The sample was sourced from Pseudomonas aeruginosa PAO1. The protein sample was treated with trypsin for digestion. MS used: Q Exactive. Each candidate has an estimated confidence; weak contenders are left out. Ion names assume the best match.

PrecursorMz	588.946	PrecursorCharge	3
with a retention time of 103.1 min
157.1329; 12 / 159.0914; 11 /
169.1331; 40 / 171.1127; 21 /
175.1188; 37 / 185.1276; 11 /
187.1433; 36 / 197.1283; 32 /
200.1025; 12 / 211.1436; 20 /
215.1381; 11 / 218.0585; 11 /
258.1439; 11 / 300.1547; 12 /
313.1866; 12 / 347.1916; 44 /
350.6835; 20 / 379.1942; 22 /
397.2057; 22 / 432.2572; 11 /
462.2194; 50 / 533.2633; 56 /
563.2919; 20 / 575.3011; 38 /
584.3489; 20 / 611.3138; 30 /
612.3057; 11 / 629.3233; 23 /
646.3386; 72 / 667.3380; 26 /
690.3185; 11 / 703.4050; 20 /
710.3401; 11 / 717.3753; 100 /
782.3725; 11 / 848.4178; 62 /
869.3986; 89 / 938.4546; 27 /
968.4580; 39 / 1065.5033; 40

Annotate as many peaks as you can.
int AI-CO 157.13
int AI 185.13
int IT-CO 187.14
int IT-H2O 197.13
b2 200.10
int IT 215.14
int GC(cam) 218.06
y2-H2O 258.14
int ALD 300.15
b3 313.19
y3 347.19
b4-NH3 397.21
y4 462.22
y5 575.30
b7-H2O 611.31
b7 629.32
y6 646.34
y7 717.38
y8 848.42

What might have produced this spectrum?
QAITSAGAGC(cam)MAALDAEK (very high, 99%)

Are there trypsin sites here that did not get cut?
Missed cleavages: none.

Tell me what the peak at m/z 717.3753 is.
Peak m/z 717.3753 -> y7: the last 7 residues (AALDAEK), charge 1+.

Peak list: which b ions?
b2, b3 and b7.